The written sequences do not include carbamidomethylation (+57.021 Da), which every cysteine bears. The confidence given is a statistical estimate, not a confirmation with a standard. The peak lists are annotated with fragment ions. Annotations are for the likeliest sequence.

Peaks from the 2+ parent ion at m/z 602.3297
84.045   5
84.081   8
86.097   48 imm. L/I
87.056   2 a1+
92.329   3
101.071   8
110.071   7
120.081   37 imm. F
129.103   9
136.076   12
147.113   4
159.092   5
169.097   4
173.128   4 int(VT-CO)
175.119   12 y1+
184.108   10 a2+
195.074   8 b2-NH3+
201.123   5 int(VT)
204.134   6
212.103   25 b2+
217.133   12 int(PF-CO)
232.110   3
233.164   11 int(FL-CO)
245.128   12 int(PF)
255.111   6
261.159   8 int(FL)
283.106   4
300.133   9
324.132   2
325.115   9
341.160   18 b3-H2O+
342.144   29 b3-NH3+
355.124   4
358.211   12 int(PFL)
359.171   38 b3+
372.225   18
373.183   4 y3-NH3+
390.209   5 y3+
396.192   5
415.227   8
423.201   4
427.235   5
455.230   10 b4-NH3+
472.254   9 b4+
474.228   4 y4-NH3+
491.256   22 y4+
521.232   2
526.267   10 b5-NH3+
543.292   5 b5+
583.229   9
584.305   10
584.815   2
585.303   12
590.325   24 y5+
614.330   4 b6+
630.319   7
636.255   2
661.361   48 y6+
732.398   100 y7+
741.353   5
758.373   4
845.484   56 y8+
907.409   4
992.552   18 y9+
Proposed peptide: NPFLAAVTTNR
Assignment confidence: 0.99
Mods: none
Formula: C53H86N16O16
Monoisotopic mass: 1202.6408 Da
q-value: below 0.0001
Measured neutral mass: 1202.645 Da
Residues the ladder does not order: N1-P2, T9-N10

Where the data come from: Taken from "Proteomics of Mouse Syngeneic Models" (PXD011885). The origin of the sample is Mus musculus. The peptides result from digestion with trypsin. Note that the data were acquired on Q Exactive with HCD fragmentation.